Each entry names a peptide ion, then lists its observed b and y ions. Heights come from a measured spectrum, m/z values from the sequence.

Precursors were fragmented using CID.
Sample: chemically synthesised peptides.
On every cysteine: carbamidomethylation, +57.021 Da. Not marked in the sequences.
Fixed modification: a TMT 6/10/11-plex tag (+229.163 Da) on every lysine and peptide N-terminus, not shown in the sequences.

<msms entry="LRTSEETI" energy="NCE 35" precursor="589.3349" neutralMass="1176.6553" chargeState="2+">
<x>233.150 343.254 344.221 408.742 418.211 473.264 499.355 523.788 687.435 816.478 835.416 945.520 1046.568</x>
<I>8 4 6 40 3 100 4 71 2 7 5 17 7</I>
<ion>"y2" "b1" "b4²⁺" "b5²⁺" "y7²⁺" "b6²⁺" "b2" "b7²⁺" "b4" "b5" "y7" "b6" "b7"</ion>
</msms>

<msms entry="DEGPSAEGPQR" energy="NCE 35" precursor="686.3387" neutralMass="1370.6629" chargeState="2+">
<x>345.197 400.230 457.252 474.240 531.261 586.294 628.314 657.331 715.346 744.363 786.383 841.416 898.438 915.426 972.447 1027.480 1197.558</x>
<I>37 3 100 36 15 5 2 5 12 2 23 14 50 95 22 31 11</I>
<ion>"b1" "y3" "y4" "b2" "b3" "y5" "b4" "y6" "b5" "y7" "b6" "y8" "y9" "b7" "b8" "y10" "b10"</ion>
</msms>

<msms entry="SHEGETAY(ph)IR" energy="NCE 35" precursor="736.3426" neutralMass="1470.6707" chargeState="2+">
<x>288.203 317.202 385.188 416.684 435.711 445.194 454.261 471.230 509.716 531.233 578.245 583.304 592.745 602.270 640.325 649.287 703.317 769.368 832.360 870.415 889.382 941.453 1018.424 1155.483 1184.482 1297.566</x>
<I>5 17 2 2 3 9 24 6 2 15 14 64 34 16 19 14 100 38 5 8 66 13 7 18 13 27</I>
<ion>"y2" "b1" "b5²⁺" "y6²⁺" "b6²⁺" "y7²⁺" "b2" "b7²⁺" "y8²⁺" "y3" "y9²⁺" "b3" "b8²⁺" "y4" "b4" "b9²⁺" "y5" "b5" "y6" "b6" "y7" "b7" "y8" "y9" "b8" "b9"</ion>
</msms>

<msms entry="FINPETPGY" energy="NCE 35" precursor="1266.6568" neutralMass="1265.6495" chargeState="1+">
<x>377.239 490.323 604.366 663.298 701.418 777.341 830.461 931.509 1085.583</x>
<I>5 12 41 3 3 2 42 100 7</I>
<ion>"b1" "b2" "b3" "y6" "b4" "y7" "b5" "b6" "b8"</ion>
</msms>

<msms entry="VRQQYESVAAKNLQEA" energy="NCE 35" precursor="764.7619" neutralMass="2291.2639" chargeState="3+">
<x>329.239 371.232 452.764 485.340 517.285 560.801 574.283 610.335 613.398 645.854 681.372 741.457 860.001 917.023 931.541 973.565 982.524 1002.578 1033.563 1037.594 1073.615 1120.595 1172.684 1219.663 1259.716 1290.700 1361.737</x>
<I>11 7 7 7 68 68 25 68 7 86 36 29 100 86 25 86 7 36 7 29 36 7 7 7 11 7 4</I>
<ion>"b1" "b4²⁺" "b5²⁺" "b2" "b6²⁺" "b7²⁺" "y5" "b8²⁺" "b3" "b9²⁺" "b10²⁺" "b4" "b11²⁺" "b12²⁺" "y6" "b13²⁺" "y15²⁺" "y7" "b6" "b14²⁺" "y8" "b7" "y9" "b8" "y10" "b9" "b10"</ion>
</msms>

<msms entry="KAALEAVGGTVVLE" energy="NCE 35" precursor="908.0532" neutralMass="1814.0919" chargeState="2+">
<x>360.213 459.281 571.371 599.882 628.392 674.372 678.916 728.450 729.502 773.440 777.985 834.527 842.586 844.477 971.629 1042.666 1141.734 1198.756 1255.777 1356.825 1455.894</x>
<I>1 5 10 5 4 2 29 46 4 2 100 52 7 3 5 6 16 4 2 4 3</I>
<ion>"y3" "y4" "b7²⁺" "b8²⁺" "b9²⁺" "y7" "b10²⁺" "b11²⁺" "b3" "y8" "b12²⁺" "b13²⁺" "b4" "y9" "b5" "b6" "b7" "b8" "b9" "b10" "b11"</ion>
</msms>

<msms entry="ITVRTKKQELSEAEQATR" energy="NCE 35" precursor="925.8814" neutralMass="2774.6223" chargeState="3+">
<x>343.254 347.204 444.302 475.262 543.370 567.275 579.392 604.305 631.305 675.342 699.471 758.021 800.519 804.385 822.050 886.572 891.417 943.114 986.630 988.562 1004.501 1039.086 1051.151 1086.670 1117.137 1133.543 1151.191 1157.777 1166.671 1215.220 1217.195 1250.739 1261.602 1301.263 1515.035 1618.860</x>
<I>5 2 4 40 7 1 3 4 1 48 7 21 9 11 24 72 35 10 20 14 46 19 47 34 17 11 69 5 14 50 41 20 10 100 2 4</I>
<ion>"b1" "y3" "b2" "y4" "b3" "y10²⁺" "b6²⁺" "y5" "y11²⁺" "y6" "b4" "b7²⁺" "b5" "y7" "b8²⁺" "b9²⁺" "y8" "b10²⁺" "b11²⁺" "y13²⁺" "y9" "y14²⁺" "b12²⁺" "b13²⁺" "y15²⁺" "y10" "b14²⁺" "b6" "y16²⁺" "b15²⁺" "y17²⁺" "b16²⁺" "y11" "b17²⁺" "b7" "y12"</ion>
</msms>

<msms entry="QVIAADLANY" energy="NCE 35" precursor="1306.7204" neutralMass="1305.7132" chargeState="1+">
<x>457.297 570.381 641.418 712.456 827.482 940.567 1011.604 1125.646</x>
<I>15 26 26 23 100 58 68 56</I>
<ion>"b2" "b3" "b4" "b5" "b6" "b7" "b8" "b9"</ion>
</msms>

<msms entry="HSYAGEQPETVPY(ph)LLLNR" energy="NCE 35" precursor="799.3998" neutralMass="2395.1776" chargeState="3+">
<x>289.162 344.684 367.229 402.246 437.716 454.261 484.752 501.746 515.330 534.286 550.272 584.810 614.793 617.324 628.414 665.317 688.362 697.858 714.852 745.383 761.887 763.378 854.919 871.444 874.426 884.893 941.435 968.497 971.969 997.977 1002.484 1015.485 1054.519 1067.565 1099.537 1111.540 1168.613 1228.580 1329.627 1394.708 1428.696</x>
<I>1 2 2 3 2 2 28 19 2 6 3 1 15 3 3 26 11 60 19 2 7 6 2 2 8 3 3 100 3 6 42 1 5 12 2 4 6 2 2 6 8</I>
<ion>"y2" "b4²⁺" "b1" "y3" "b6²⁺" "b2" "y7²⁺" "b7²⁺" "y4" "y8²⁺" "b8²⁺" "y9²⁺" "b9²⁺" "b3" "y5" "b10²⁺" "b4" "y11²⁺" "b11²⁺" "b5" "y12²⁺" "b12²⁺" "y14²⁺" "y6" "b6" "b13²⁺" "b14²⁺" "y7" "y16²⁺" "b15²⁺" "b7" "y17²⁺" "b16²⁺" "y8" "b8" "b17²⁺" "y9" "b9" "b10" "y11" "b11"</ion>
</msms>

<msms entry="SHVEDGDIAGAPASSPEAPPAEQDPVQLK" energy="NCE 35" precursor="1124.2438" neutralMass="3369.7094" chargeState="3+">
<x>376.276 454.261 485.227 489.360 541.769 553.330 577.288 605.799 617.418 641.317 677.382 682.372 689.844 716.487 725.362 725.909 761.427 768.878 797.399 812.394 813.540 874.475 917.991 925.442 928.567 960.960 961.507 969.448 1009.487 1045.552 1056.625 1058.013 1081.071 1082.532 1093.532 1109.581 1145.100 1153.569 1158.053 1185.668 1201.642 1210.590 1222.082 1256.705 1279.596 1281.627 1287.666 1328.122 1345.180 1353.758 1377.656 1378.680 1441.686 1449.717 1450.810 1498.228 1521.847 1536.749 1623.781 1650.890 1747.943 1834.975 1849.877 1920.914 1922.007</x>
<I>7 2 6 6 4 2 3 14 5 21 3 2 2 2 6 96 18 6 13 9 46 63 11 24 13 83 18 12 5 71 10 2 6 10 5 2 4 16 7 6 5 8 8 3 31 86 8 1 2 10 6 2 5 15 100 17 9 8 15 1 16 2 4 29 28</I>
<ion>"y1" "b2" "b7²⁺" "y2" "b8²⁺" "b3" "b9²⁺" "b10²⁺" "y3" "b11²⁺" "y10²⁺" "b4" "b12²⁺" "y4" "b13²⁺" "y11²⁺" "y12²⁺" "b14²⁺" "b5" "b15²⁺" "y5" "y14²⁺" "y15²⁺" "b17²⁺" "y6" "b18²⁺" "y16²⁺" "b7" "b19²⁺" "y18²⁺" "y7" "b20²⁺" "y19²⁺" "b8" "b21²⁺" "y20²⁺" "y21²⁺" "b9" "b22²⁺" "y8" "y22²⁺" "b10" "b23²⁺" "y9" "b24²⁺" "b11" "y24²⁺" "b25²⁺" "y25²⁺" "y10" "b26²⁺" "b12" "b27²⁺" "b13" "y11" "b28²⁺" "y12" "b14" "b15" "y13" "y14" "y15" "b17" "b18" "y16"</ion>
</msms>